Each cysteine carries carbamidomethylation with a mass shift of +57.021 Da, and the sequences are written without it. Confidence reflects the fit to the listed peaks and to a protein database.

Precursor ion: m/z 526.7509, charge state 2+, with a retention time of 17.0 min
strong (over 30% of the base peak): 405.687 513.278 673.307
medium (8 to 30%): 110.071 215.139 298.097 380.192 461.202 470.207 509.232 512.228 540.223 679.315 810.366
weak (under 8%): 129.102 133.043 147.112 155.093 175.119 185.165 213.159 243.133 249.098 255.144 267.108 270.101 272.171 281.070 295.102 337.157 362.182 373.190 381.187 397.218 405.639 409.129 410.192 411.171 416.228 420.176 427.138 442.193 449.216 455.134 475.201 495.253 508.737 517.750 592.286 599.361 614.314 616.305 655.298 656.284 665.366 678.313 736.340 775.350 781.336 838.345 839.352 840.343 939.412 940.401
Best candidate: LEHCPGSPR (confident)
Calculated monoisotopic mass: 1051.4869 Da
Precursor mass error: +0.3 ppm
Explained intensity: 79%
Bond coverage: 7 of 8
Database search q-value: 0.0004
Neutral mass: 1051.487 Da
Termini: one end was not made by the enzyme
Order not fixed by the main ion series: G6-S7
Marked peaks:
405.687 → y7^2
513.278 → y5
673.307 → y6
380.192 → b3
298.097 → internal HC
810.366 → y7
110.071 → H immonium
540.223 → b4
470.207 → y8^2
461.202 → y8-18^2
215.139 → a2
512.228 → a4
133.043 → C(cam) immonium
362.182 → b3-18
267.108 → internal EH
337.157 → y6^2
272.171 → y2
243.133 → b2
517.750 → precursor-18^2
270.101 → internal HC-28
175.119 → y1
255.144 → y2-17
416.228 → y4
249.098 → internal EH-18
427.138 → internal EHC
939.412 → y8
409.129 → internal EHC-18
655.298 → y6-18
656.284 → y6-17
781.336 → b7

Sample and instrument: Conditions of this sample: run type: standard; material: synthetic tryptic peptide pool. Acquisition: HCD on Orbitrap Fusion ETD. The peptides are synthetic standards.